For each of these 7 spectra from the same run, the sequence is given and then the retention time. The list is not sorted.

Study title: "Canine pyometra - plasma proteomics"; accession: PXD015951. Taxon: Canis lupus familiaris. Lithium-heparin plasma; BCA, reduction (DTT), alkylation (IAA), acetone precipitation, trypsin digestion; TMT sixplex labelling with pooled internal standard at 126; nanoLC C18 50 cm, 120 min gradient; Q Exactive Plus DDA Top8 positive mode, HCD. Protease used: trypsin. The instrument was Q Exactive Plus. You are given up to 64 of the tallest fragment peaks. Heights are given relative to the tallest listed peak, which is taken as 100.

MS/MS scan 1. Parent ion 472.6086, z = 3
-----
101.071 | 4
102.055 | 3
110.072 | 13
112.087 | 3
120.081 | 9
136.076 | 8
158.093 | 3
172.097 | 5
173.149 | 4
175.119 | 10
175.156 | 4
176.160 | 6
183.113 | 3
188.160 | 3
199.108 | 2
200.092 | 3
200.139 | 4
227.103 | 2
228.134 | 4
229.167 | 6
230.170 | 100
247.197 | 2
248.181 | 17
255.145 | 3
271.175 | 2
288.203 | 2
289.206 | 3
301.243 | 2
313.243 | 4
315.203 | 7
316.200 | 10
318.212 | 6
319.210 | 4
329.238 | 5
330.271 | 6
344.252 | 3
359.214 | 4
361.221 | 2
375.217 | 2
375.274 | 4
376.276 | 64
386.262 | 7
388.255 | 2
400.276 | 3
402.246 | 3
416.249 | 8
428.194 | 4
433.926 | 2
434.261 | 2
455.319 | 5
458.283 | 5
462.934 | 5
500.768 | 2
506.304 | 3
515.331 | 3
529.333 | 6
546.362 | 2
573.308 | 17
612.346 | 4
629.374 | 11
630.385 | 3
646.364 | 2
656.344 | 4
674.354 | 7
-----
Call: (tmt)-VEDTLNLNLR - 0.99
Labelled peaks: {"E immonium": 102.055, "R-NH3 immonium": 112.087, "y1-NH3": 158.093, "y1": 175.119, "cleaved tag": 230.170, "y2-NH3": 271.175, "y2": 288.203, "a1": 301.243, "b1": 329.238, "y3": 402.246, "b2": 458.283, "y4": 515.331, "b3": 573.308, "y5-NH3": 612.346, "y5": 629.374, "a4": 646.364, "b4-H2O": 656.344, "b4": 674.354}
Eluted at 87.7 min

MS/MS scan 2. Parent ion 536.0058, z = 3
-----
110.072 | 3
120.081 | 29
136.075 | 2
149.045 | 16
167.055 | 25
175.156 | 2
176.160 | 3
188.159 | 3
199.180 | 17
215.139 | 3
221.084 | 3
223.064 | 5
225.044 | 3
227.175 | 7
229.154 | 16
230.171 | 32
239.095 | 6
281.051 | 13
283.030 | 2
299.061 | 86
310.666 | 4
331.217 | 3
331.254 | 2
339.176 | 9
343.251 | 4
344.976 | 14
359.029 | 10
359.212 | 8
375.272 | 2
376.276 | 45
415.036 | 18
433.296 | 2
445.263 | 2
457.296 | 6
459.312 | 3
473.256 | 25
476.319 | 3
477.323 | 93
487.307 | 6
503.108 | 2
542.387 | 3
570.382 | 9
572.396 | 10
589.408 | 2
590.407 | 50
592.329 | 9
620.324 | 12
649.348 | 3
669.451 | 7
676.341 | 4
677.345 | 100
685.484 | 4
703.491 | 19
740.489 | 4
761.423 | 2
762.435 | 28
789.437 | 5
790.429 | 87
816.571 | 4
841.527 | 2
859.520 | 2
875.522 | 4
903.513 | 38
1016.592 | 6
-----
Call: (tmt)-ENFGILLLTK(tmt) - 0.99
Labelled peaks: {"F immonium": 120.081, "int IL-CO": 199.180, "int LT": 215.139, "int IL": 227.175, "cleaved tag": 230.171, "a1": 331.217, "b1": 359.212, "y1": 376.276, "a2": 445.263, "y2-H2O": 459.312, "b2": 473.256, "y2": 477.323, "y3-H2O": 572.396, "y3": 590.407, "a3": 592.329, "b3": 620.324, "a4": 649.348, "b4": 677.345, "y4-H2O": 685.484, "y4": 703.491, "a5": 762.435, "b5": 790.429, "y5": 816.571, "a6": 875.522, "b6": 903.513, "b7": 1016.592}
Eluted at 109.3 min

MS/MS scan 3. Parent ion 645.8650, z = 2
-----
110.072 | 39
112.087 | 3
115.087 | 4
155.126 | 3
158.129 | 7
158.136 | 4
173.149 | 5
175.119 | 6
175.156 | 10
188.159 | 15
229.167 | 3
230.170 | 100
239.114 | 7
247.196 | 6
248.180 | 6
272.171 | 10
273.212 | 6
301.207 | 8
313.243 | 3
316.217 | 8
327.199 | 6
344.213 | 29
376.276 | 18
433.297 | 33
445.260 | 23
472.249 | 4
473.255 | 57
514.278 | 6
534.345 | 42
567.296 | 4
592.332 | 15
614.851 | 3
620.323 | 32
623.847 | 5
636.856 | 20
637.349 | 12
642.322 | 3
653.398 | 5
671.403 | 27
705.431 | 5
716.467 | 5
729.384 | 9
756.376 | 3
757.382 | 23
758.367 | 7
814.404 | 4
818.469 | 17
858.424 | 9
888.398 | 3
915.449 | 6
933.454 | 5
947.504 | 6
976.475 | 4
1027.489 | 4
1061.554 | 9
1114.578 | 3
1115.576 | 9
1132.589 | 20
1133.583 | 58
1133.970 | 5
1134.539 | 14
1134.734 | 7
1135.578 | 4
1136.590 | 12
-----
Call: (tmt)-NEFHTGK(tmt) - 0.99
Labelled peaks: {"H immonium": 110.072, "cleaved tag": 230.170, "int HT": 239.114, "a1": 316.217, "y4-H2O^2+": 327.199, "b1": 344.213, "y1": 376.276, "y2": 433.297, "a2": 445.260, "b2": 473.255, "y3": 534.345, "a3": 592.332, "b3": 620.323, "precursor-H2O^2+": 636.856, "precursor-NH3^2+": 637.349, "y4-H2O": 653.398, "y4": 671.403, "a4": 729.384, "b4": 757.382, "y5": 818.469, "b5": 858.424, "b6": 915.449}
Eluted at 53.5 min

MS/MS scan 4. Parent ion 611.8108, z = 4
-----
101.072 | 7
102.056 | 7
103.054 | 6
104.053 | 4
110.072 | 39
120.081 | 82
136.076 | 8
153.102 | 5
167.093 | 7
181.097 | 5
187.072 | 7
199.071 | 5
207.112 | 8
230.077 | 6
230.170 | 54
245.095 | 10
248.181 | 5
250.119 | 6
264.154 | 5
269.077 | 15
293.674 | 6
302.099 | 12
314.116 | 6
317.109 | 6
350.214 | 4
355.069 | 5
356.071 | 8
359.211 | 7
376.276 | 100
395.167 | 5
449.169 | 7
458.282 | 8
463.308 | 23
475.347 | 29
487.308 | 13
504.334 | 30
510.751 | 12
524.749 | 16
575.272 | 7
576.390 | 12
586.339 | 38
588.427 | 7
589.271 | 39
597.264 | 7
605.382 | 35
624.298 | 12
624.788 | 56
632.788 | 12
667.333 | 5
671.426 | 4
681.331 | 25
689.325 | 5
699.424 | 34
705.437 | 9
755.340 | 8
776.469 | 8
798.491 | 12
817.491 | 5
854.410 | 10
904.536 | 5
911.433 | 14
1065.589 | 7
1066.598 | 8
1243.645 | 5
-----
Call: (tmt)-FSC(cam)MVGHEALPM(ox)SFTQK(tmt) - 0.99
Labelled peaks: {"Q immonium": 101.072, "E immonium": 102.056, "M immonium": 104.053, "H immonium": 110.072, "F immonium": 120.081, "cleaved tag": 230.170, "int PM(ox)": 245.095, "y1": 376.276, "int GHEA": 395.167, "y2-NH3": 487.308, "y2": 504.334, "b7^2+": 524.749, "b8^2+": 589.271, "y3": 605.382, "b3": 624.298, "b9^2+": 624.788, "b10^2+": 681.331, "b4": 755.340, "b5": 854.410, "b6": 911.433}
Eluted at 88.4 min

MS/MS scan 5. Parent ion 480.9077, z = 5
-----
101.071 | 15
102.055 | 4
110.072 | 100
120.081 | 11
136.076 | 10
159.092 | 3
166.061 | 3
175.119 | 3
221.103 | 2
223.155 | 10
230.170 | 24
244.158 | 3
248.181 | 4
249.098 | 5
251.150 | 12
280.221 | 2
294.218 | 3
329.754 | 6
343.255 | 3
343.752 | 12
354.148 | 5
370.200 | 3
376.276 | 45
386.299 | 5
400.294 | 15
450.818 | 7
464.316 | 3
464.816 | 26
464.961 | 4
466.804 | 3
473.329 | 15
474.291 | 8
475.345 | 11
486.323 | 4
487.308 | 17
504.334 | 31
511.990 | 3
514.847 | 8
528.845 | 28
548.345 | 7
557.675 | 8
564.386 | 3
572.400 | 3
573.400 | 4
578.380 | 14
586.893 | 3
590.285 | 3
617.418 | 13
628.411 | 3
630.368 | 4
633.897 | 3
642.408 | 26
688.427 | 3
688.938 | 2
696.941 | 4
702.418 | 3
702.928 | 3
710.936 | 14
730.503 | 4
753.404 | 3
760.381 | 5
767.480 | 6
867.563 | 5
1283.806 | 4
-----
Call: (tmt)-K(tmt)VLEQVQHIHLLQK(tmt) - 0.99
Labelled peaks: {"Q immonium": 101.071, "E immonium": 102.055, "H immonium": 110.072, "int HI-CO": 223.155, "cleaved tag": 230.170, "y2-NH3^2+": 244.158, "int HI": 251.150, "b1^2+": 294.218, "b2^2+": 343.752, "y1": 376.276, "b3^2+": 400.294, "b4^2+": 464.816, "b8^3+": 474.291, "y2-H2O": 486.323, "y2-NH3": 487.308, "y2": 504.334, "b9^3+": 511.990, "b5^2+": 528.845, "b10^3+": 557.675, "b6^2+": 578.380, "y3": 617.418, "b7-NH3^2+": 633.897, "b7^2+": 642.408, "b8-NH3^2+": 702.418, "b8^2+": 710.936, "y4": 730.503, "b9^2+": 767.480, "y5": 867.563, "b7": 1283.806}
Eluted at 94.7 min

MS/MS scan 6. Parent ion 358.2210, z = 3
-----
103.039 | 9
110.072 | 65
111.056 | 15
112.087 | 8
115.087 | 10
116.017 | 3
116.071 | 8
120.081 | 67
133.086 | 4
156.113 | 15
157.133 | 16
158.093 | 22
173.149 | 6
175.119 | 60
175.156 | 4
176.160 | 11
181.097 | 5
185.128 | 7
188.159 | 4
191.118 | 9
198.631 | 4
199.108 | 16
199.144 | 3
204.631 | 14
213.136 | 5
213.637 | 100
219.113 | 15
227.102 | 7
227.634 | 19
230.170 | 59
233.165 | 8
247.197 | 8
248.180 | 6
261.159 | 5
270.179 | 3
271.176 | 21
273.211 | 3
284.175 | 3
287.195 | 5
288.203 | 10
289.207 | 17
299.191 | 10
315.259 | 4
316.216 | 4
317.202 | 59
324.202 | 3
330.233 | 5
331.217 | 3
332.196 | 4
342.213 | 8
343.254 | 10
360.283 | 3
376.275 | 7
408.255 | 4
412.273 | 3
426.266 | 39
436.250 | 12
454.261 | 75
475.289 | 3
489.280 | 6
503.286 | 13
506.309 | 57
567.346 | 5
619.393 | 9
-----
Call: (tmt)-SHLFALR - 0.90
Labelled peaks: {"H immonium": 110.072, "R-NH3 immonium": 112.087, "F immonium": 120.081, "int AL-CO": 157.133, "y1-NH3": 158.093, "y1": 175.119, "int AL": 185.128, "int FA-CO": 191.118, "int FA": 219.113, "b2^2+": 227.634, "cleaved tag": 230.170, "int LF-CO": 233.165, "int LF": 261.159, "y2-NH3": 271.176, "b3^2+": 284.175, "y2": 288.203, "a1": 289.207, "b1": 317.202, "int LFA": 332.196, "y3-NH3": 342.213, "a2": 426.266, "b2-H2O": 436.250, "b2": 454.261, "y4-NH3": 489.280, "y4": 506.309, "b3": 567.346, "y5": 619.393}
Eluted at 69.0 min

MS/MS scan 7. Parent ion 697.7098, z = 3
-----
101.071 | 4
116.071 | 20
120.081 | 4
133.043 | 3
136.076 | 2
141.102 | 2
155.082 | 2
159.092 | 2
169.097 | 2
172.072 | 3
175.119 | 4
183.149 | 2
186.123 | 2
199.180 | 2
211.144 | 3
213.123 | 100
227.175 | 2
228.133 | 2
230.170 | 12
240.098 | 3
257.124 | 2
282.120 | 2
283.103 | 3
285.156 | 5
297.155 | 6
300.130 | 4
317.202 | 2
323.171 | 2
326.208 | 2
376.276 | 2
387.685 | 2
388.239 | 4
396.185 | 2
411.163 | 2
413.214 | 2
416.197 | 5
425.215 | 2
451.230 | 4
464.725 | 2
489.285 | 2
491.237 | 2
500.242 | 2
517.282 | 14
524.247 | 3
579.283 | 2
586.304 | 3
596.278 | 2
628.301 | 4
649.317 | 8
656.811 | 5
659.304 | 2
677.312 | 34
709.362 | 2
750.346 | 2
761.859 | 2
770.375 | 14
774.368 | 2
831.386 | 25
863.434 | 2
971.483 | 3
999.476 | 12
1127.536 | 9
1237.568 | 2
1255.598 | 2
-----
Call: (tmt)-SAEC(cam)PGPAQQGNLLILPP - 0.99
Labelled peaks: {"Q immonium": 101.071, "y1": 116.071, "C(cam) immonium": 133.043, "int PA-CO": 141.102, "int PG": 155.082, "int PA": 169.097, "int GN": 172.072, "int LP-CO": 183.149, "int LL-CO": 199.180, "int LP": 211.144, "y2": 213.123, "int LL": 227.175, "int NL": 228.133, "cleaved tag": 230.170, "int QQ": 257.124, "int GNL": 285.156, "int PAQ": 297.155, "int QGN": 300.130, "b1": 317.202, "int PGPA": 323.171, "y3": 326.208, "b2": 388.239, "int QGNL": 413.214, "int PAQQ": 425.215, "int PGPAQ": 451.230, "a3": 489.285, "b3": 517.282, "int PAQQGN": 596.278, "a4": 649.317, "b4-H2O": 659.304, "b4": 677.312, "b5": 774.368, "b6": 831.386, "a8": 971.483, "b8": 999.476, "b9": 1127.536, "b10": 1255.598}
Eluted at 106.0 min